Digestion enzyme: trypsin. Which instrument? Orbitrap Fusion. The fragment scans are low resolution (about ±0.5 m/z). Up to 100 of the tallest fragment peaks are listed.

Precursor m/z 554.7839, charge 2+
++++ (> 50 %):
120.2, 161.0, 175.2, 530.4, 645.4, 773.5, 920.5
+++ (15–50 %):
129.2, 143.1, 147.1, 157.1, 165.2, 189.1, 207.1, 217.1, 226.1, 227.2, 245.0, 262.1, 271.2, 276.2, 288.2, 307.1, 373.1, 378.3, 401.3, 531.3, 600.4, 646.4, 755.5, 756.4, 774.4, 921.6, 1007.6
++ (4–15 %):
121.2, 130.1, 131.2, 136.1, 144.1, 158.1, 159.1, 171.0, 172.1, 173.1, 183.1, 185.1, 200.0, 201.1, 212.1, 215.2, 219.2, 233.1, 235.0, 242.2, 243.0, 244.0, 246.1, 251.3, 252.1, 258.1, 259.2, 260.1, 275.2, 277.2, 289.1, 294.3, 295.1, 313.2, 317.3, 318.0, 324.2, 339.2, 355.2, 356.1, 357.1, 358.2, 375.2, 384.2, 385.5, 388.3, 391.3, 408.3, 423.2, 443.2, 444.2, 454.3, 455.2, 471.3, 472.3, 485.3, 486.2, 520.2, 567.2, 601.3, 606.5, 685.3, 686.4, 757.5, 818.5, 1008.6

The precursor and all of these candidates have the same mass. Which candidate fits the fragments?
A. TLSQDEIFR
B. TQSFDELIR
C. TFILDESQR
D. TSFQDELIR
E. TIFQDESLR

The answer is D. Ion types: b and y; matched: 3 for A, 7 for B, 4 for C, 9 for D and 5 for E.

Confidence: 99%
What each peak is: Imm-F at 120.2, y1-H2O at 157.1, a2 at 161.0, b2-H2O at 171.0, y1 at 175.2, b2 at 189.1, y2-NH3 at 271.2, y2 at 288.2, y3-NH3 at 384.2, y3 at 401.3, y4 at 530.4, y4 iso1 at 531.3, y5 at 645.4, y5 iso1 at 646.4, y6-H2O at 755.5, y6-NH3 at 756.4, y6-NH3 iso1 at 757.5, y6 at 773.5, y6 iso1 at 774.4, y7 at 920.5, y7 iso1 at 921.6, y8 at 1007.6, y8 iso1 at 1008.6